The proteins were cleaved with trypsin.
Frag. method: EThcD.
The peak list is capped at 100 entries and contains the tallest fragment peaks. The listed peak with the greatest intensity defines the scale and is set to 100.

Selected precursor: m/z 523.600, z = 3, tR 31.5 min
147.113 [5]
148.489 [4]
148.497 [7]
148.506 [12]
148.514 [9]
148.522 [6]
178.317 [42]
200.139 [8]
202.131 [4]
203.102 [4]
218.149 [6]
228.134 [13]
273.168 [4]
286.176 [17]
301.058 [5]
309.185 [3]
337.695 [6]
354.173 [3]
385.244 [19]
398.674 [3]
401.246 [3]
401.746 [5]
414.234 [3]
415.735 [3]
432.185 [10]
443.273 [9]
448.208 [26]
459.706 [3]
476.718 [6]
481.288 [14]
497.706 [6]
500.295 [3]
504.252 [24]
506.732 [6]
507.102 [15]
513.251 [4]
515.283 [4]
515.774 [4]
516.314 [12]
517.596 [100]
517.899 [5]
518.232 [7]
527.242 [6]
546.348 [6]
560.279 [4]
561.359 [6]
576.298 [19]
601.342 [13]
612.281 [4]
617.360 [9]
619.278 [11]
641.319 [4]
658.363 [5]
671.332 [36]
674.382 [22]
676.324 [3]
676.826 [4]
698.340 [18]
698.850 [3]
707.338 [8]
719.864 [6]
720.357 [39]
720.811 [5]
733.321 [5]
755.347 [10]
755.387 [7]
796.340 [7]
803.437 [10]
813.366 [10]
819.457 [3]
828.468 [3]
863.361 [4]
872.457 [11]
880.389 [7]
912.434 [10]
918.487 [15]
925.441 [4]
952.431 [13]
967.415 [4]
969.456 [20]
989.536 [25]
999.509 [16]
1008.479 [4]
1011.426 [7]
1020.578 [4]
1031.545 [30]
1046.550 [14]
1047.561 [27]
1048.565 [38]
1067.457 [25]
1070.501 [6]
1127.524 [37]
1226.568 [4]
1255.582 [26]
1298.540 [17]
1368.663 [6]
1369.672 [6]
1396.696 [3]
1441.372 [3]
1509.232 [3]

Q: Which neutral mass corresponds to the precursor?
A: Take the m/z, subtract 1.00728, multiply what remains by 3, and you get 1567.778 Da.

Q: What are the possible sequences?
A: NIVHC[Carbamidomethyl]GDVGTGQIAK
Confidence: 0.99

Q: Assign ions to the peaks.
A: parent-H2O³⁺ at 517.596 | c14²⁺ at 720.357 | c11 at 1127.524 | y13²⁺ at 671.332 | c12 at 1255.582 | b8²⁺ at 448.208 | y7 at 674.382 | c9 at 969.456 | c6 at 698.340 | c4 at 481.288 | z6 at 601.342 | b9 at 952.431 | b2 at 228.134 | y5 at 516.314 | z9 at 872.457 | c7 at 813.366 | c8 at 912.434 | z4 at 443.273 | y6 at 617.360 | a2 at 200.139 | b10-H2O²⁺ at 518.232 | b7 at 796.340 | y7²⁺ at 337.695 | c10 at 1070.501 | c13 iso1 at 1369.672 | c13 at 1368.663 | z14²⁺ at 719.864 | y2 at 218.149 | b9²⁺ at 476.718 | b10²⁺ at 527.242 | y1 at 147.113 | z7 at 658.363 | c5 at 641.319 | b13²⁺ iso1 at 676.826 | z12 at 1226.568 | z2 at 202.131 | b7²⁺ at 398.674 | b13²⁺ at 676.324 | z5 at 500.295 | y6²⁺ at 309.185

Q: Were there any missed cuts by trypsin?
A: Zero missed sites.

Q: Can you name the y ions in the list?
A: y1, y2, y5, y6, y7 and y13.